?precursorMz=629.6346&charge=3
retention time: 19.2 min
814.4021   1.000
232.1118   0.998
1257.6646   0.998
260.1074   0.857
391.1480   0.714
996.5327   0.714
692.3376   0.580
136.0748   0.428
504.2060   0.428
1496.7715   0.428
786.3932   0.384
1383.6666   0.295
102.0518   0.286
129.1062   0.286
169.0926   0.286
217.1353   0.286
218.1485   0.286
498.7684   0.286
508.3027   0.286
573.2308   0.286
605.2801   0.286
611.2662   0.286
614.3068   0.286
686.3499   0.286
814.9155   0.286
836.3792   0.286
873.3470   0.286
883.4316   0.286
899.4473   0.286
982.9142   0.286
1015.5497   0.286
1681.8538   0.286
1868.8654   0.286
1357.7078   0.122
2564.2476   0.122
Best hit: C[Carbamidomethyl]VMITGDNPLTAC[Carbamidomethyl]HVAK
Posterior probability: 99%
Also possible: none found
PTMs: carbamidomethylation on C1 and carbamidomethylation on C13
Chemical formula: C78H131N23O25S3
Calculated mass: 1885.8849 Da
Bonds covered: 8 of 16
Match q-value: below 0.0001
Observed mass: 1885.882 Da
Fragment ions:
- 814.4021: y15^2
- 232.1118: a2
- 260.1074: b2
- 391.1480: b3
- 996.5327: y9
- 692.3376: y13^2
- 1496.7715: y14
- 786.3932: y7
- 1383.6666: y13
- 218.1485: y2
- 498.7684: y9^2
- 605.2801: b5
- 614.3068: y5

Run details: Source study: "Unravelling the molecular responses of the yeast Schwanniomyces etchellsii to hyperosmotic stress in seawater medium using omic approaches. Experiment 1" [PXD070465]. Conditions of this sample: organism: Schwanniomyces etchellsii; strain: CECT 11406; material: yeast cells. Peptides were produced with trypsin as the protease. What were the spectra measured on? TripleTOF 6600+.